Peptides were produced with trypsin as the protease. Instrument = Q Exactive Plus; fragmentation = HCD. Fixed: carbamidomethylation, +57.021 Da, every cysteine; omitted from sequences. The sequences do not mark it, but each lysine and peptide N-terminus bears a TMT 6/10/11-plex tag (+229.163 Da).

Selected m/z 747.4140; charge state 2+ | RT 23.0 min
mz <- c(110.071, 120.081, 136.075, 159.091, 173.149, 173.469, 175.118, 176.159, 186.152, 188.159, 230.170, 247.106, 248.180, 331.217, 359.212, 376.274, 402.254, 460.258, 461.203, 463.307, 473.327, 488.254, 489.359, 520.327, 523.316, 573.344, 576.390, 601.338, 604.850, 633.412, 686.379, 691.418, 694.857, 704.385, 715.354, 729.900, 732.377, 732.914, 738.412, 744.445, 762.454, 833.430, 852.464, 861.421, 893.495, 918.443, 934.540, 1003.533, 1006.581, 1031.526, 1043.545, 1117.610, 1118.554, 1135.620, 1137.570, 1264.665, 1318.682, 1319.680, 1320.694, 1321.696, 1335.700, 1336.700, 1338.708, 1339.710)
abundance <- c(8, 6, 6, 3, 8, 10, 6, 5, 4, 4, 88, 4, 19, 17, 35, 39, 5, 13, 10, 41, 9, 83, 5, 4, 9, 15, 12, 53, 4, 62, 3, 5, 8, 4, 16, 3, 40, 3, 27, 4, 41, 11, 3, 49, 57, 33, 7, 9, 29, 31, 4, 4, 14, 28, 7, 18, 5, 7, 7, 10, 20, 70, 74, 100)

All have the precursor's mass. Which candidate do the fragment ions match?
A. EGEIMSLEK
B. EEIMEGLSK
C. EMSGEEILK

Selected: B, EEIMEGLSK.

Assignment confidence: 99%
Fragment matches: tag ion at 230.170, a1+ at 331.217, b1+ at 359.212, y1+ at 376.274, a2+ at 460.258, y2+ at 463.307, b2+ at 488.254, a3+ at 573.344, y3+ at 576.390, b3+ at 601.338, y4+ at 633.412, a4+ at 704.385, b4+ at 732.377, precursor-H2O++ at 738.412, y5-H2O+ at 744.445, y5+ at 762.454, a5+ at 833.430, b5+ at 861.421, y6+ at 893.495, b6+ at 918.443, a7+ at 1003.533, y7+ at 1006.581, b7+ at 1031.526, y8-H2O+ at 1117.610, b8+ at 1118.554, y8+ at 1135.620